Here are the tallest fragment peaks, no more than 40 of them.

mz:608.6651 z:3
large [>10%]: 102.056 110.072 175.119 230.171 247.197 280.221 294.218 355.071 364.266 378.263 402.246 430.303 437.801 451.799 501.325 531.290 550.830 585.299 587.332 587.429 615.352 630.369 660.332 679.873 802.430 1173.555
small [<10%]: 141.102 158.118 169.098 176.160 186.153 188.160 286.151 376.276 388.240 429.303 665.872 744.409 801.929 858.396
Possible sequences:
1. [+229.1629]-K[+229.1629]PAFM[+15.9949]DEEVQR (near certain)
Chemical formula: C74[13C]8H132N18[15N]2O24S
Precursor mass error: +4.5 ppm
Share of listed intensity explained: 47%
Protein match: Small ribosomal subunit protein mS22 (Mrps22, Q9CXW2)
Taxon: Mus musculus
Ions assigned: 102.056 Imm-E | 175.119 y1 | 230.171 whole tag | 286.151 y2-NH3 | 294.218 b1^2+ | 378.263 b3^2+ | 402.246 y3 | 451.799 b4^2+ | 531.290 y4 | 587.332 p-CH4SO^3+ | 587.429 b1 | 660.332 y5 | 858.396 y7-CH4SO | 1173.555 y10-CH4SO

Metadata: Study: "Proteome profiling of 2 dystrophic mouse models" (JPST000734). Biological source: Mus musculus. Sample details: strain: C57BL/6 background; material: tibialis anterior muscle; health: mixed: healthy and Duchenne muscular dystrophy models; time: 80 weeks of age; multiplexed genotypes: wild type, mdx, mdx52 (3 mice each); fraction: IEF fraction 67. Peptides were produced with trypsin as the protease. The fragmentation method was HCD, and the measurements were made on Q Exactive.